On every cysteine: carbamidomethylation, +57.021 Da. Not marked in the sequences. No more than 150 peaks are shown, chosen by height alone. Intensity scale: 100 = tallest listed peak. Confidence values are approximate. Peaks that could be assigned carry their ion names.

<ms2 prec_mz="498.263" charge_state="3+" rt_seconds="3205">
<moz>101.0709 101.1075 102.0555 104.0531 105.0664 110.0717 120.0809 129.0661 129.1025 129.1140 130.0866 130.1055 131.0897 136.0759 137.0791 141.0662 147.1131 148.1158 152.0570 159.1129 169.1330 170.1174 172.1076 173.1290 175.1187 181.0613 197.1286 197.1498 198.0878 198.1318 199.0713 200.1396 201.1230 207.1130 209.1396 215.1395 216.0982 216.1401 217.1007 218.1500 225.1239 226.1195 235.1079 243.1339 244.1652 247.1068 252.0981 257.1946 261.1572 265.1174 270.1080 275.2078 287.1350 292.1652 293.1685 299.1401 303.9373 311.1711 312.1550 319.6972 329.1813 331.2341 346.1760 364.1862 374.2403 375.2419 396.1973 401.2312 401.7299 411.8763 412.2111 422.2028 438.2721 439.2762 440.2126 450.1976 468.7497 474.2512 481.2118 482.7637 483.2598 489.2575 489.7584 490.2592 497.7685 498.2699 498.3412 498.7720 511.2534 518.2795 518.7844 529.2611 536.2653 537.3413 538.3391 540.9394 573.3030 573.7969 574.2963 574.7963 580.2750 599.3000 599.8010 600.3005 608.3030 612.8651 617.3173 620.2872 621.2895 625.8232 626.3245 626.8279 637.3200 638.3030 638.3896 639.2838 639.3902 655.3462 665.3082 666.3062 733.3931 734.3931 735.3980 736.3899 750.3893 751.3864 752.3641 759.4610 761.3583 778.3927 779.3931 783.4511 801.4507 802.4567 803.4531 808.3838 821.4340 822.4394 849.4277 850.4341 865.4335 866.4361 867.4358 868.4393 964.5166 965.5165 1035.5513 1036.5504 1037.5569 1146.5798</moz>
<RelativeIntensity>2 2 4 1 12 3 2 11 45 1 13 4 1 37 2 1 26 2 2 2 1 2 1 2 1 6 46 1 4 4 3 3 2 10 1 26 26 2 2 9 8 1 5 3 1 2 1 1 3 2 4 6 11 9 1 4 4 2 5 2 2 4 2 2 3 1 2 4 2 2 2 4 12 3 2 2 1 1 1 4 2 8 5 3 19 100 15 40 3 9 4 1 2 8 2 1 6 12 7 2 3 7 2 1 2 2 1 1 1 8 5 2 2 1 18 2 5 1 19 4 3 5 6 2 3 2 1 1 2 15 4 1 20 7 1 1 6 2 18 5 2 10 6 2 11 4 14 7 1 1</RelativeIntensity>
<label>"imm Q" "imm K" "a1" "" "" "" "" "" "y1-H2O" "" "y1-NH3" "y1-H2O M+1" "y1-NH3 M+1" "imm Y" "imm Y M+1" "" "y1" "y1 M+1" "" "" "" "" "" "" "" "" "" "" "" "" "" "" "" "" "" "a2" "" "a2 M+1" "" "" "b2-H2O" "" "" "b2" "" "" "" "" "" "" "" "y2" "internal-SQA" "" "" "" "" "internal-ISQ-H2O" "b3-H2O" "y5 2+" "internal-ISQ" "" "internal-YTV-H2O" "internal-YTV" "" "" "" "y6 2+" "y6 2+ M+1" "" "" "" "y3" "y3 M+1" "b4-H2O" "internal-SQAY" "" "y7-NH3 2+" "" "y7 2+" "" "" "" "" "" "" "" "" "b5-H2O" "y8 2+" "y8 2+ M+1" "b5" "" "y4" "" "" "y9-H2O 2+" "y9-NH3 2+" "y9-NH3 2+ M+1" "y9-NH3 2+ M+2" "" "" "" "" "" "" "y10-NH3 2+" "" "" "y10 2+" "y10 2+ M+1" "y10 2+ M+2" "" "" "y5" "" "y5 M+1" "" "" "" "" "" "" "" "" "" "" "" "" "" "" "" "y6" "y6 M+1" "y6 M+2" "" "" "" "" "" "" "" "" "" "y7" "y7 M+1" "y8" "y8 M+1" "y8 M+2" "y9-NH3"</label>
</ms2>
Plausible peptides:
  EISQAYYTVYKK: very high
Elemental formula: C70H105N15O21
Theoretical neutral mass: 1491.7609 Da
Share of listed intensity explained: 41%
Species: Mus musculus

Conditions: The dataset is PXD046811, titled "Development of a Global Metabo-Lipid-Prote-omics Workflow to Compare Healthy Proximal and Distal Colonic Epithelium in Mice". Source organism: Mus musculus. Sample conditions: genotype: wild type; health: healthy. Digest: trypsin. Spectra were acquired by HCD fragmentation; the instrument was Q Exactive HF-X.